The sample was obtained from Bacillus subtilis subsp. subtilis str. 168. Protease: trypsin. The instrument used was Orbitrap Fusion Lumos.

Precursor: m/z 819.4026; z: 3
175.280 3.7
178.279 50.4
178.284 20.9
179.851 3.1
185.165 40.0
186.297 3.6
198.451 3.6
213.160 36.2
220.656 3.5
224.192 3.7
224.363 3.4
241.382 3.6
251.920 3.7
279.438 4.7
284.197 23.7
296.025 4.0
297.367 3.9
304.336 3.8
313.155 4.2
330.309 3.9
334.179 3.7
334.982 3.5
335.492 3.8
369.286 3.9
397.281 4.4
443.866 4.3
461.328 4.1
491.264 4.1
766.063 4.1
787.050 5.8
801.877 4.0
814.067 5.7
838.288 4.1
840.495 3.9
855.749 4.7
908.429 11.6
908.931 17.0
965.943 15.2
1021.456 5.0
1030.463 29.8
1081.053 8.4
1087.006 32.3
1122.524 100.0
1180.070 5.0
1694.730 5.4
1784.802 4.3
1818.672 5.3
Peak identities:
- a2, 185.165
- b2, 213.160
- b3, 284.197
- a4, 369.286
- b4, 397.281
- y16^2, 908.429
- y16^2 isotope, 908.931
- y17^2, 965.943
- y18-18^2, 1021.456
- y18^2, 1030.463
- y19^2, 1087.006
- y20^2, 1122.524
What it could be:
#1 VIAIEDGIIVRDESRGEYGSYD (confidence 0.60)